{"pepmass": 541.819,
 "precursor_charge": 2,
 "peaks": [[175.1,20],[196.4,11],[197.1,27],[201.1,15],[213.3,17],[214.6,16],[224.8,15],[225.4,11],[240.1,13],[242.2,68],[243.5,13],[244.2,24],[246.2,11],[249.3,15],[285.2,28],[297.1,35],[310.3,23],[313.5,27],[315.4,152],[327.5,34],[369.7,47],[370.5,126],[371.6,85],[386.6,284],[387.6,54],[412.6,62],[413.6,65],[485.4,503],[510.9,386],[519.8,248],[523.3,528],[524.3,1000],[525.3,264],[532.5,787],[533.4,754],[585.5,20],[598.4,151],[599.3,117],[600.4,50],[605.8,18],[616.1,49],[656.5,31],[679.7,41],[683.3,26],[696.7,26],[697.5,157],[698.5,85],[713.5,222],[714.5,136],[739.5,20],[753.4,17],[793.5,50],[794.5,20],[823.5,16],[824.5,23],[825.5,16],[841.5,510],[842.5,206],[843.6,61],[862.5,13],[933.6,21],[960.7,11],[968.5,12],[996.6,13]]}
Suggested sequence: IKQDIVPNR (almost certain, 99%)
Formula: C47H83N15O14
Matched intensity: 40%
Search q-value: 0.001
From protein: Cytochrome c oxidase subunit 2 (ctaC, P74044)
Marked peaks: 532.5 = precursor-H2O(2+), 841.5 = y7, 485.4 = y4 or b4, 386.6 = y3, 713.5 = y6, 842.5 = y7 iso1, 697.5 = b6, 598.4 = y5 or b5, 370.5 = b3, 698.5 = b6 iso1, 242.2 = b2, 387.6 = y3 iso1, 824.5 = y7-NH3, 175.1 = y1

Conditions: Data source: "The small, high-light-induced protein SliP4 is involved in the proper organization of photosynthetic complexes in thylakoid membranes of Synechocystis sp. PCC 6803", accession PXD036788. Material from Synechocystis sp. PCC 6803 was analysed. Peptides were generated by digestion with trypsin. Instrument | LTQ Orbitrap Velos. Expect fragment mass errors of up to 0.5 m/z.